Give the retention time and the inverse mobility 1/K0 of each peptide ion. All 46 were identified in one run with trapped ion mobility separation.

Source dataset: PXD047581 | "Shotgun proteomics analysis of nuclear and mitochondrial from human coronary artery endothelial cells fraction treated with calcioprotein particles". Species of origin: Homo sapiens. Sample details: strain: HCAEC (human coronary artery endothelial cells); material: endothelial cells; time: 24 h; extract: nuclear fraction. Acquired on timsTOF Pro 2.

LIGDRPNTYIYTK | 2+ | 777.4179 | 19.8 min | 1.034
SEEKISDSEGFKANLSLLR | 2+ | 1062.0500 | 29.6 min | 1.213
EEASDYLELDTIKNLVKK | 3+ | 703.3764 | 39.1 min | 0.931
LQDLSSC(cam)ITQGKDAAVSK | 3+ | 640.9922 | 20.7 min | 0.897
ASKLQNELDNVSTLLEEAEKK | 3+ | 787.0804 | 42.3 min | 1.027
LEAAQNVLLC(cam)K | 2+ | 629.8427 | 24.0 min | 0.938
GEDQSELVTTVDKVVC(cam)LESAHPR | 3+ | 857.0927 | 39.8 min | 1.064
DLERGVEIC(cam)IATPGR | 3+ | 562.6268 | 30.0 min | 0.834
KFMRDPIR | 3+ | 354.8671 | 9.3 min | 0.702
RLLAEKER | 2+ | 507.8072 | 7.0 min | 0.866
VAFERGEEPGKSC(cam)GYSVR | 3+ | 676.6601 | 13.0 min | 0.916
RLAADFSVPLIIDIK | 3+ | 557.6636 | 47.5 min | 0.876
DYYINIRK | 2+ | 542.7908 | 17.4 min | 0.858
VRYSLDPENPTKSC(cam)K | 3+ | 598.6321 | 13.0 min | 0.868
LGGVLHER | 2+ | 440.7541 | 9.0 min | 0.819
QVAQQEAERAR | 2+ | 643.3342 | 7.2 min | 0.941
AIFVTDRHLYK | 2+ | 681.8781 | 16.7 min | 0.956
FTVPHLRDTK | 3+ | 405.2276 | 15.2 min | 0.721
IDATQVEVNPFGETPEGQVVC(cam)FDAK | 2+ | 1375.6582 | 45.0 min | 1.337
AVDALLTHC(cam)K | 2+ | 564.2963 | 13.9 min | 0.903
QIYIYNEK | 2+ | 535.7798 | 16.5 min | 0.877
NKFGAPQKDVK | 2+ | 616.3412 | 7.4 min | 0.908
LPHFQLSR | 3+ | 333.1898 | 19.9 min | 0.693
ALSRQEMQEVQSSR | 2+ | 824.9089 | 10.7 min | 1.037
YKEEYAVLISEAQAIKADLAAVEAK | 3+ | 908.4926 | 49.8 min | 1.013
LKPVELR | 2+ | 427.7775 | 11.3 min | 0.778
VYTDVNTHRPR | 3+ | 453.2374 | 7.9 min | 0.746
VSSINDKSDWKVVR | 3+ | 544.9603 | 14.7 min | 0.861
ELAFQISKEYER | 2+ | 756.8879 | 24.4 min | 1.044
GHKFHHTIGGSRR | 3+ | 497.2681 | 6.7 min | 0.766
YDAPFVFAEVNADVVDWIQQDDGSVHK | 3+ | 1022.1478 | 52.1 min | 1.035
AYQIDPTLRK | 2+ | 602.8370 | 15.1 min | 0.913
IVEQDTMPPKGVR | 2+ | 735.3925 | 13.0 min | 1.006
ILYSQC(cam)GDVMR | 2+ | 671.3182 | 20.3 min | 0.951
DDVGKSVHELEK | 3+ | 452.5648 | 10.8 min | 0.784
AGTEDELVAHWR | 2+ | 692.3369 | 21.6 min | 1.017
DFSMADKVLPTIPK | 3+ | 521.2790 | 39.0 min | 0.798
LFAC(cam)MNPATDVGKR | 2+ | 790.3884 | 22.8 min | 1.053
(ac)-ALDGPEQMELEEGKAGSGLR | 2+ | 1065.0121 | 34.1 min | 1.188
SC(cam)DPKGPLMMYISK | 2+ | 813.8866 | 29.1 min | 1.048
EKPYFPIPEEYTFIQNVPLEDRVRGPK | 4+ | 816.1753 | 43.7 min | 0.998
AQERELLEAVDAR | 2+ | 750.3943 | 21.1 min | 1.040
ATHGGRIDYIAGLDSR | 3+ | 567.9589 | 17.9 min | 0.812
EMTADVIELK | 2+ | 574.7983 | 28.8 min | 0.912
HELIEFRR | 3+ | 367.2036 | 13.2 min | 0.699
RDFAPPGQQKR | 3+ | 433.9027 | 7.6 min | 0.781